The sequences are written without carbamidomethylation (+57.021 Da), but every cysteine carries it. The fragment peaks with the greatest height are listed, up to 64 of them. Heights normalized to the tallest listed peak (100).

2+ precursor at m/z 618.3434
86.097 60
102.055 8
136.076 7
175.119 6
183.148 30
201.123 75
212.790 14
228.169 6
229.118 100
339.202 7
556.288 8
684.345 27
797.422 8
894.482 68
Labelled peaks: {"229.118": "b2", "201.123": "a2", "894.482": "y7", "86.097": "Imm-L/I", "684.345": "y5", "556.288": "y4", "102.055": "Imm-E", "797.422": "y6", "136.076": "Imm-Y", "339.202": "internal-PLQ", "175.119": "y1"}
Leading candidate: VEIPLQAYFR (99%)
Mods: none; Precursor mass error: +1.0 ppm; Intensity explained: 88%; Bonds covered: 6 of 9

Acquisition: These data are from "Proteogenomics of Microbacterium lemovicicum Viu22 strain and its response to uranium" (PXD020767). The sample under study is from Microbacterium sp. LEw-1055. Sample details: strain: Viu22. Digestion protease: trypsin. MS/MS acquired on Q Exactive HF.